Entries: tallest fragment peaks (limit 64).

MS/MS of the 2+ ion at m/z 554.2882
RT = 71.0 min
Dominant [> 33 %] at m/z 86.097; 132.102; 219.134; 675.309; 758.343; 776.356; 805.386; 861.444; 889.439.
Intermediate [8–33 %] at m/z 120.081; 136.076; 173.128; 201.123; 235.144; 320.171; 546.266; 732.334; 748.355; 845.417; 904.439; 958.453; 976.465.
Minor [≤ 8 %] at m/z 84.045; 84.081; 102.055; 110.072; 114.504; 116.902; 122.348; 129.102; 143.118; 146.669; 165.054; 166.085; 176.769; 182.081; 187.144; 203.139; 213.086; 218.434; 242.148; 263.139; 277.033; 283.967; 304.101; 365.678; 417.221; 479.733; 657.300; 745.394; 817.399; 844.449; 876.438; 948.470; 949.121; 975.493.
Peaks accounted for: 132.10 is y1, 219.13 is y2, 320.17 is b2, 417.22 is b3, 546.27 is b4, 675.31 is b5, 776.36 is b6, 889.44 is b7, 976.47 is b8, 201.12 is y2-H2O, 657.30 is b5-H2O, 758.34 is b6-H2O, 958.45 is b8-H2O, 479.73 is b8-H2O 2+, 861.44 is a7, 84.05 is E-H2O immonium, 86.10 is L/I immonium, 102.06 is E immonium, 136.08 is Y immonium
Assignment: RYPEETLSL
Probability correct: 0.99
Runners-up: -
Modified residues: none; Precursor mass error: +1.0 ppm; Matched intensity: 74%; Bond coverage: 7 of 8; Species: Homo sapiens; Measured neutral mass: 1106.562 Da; Order not shown by the fragments: R1-Y2

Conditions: Origin (species): Homo sapiens. The peptides were not produced by a protease digestion step. Tandem mass spectra were obtained on orbitrap.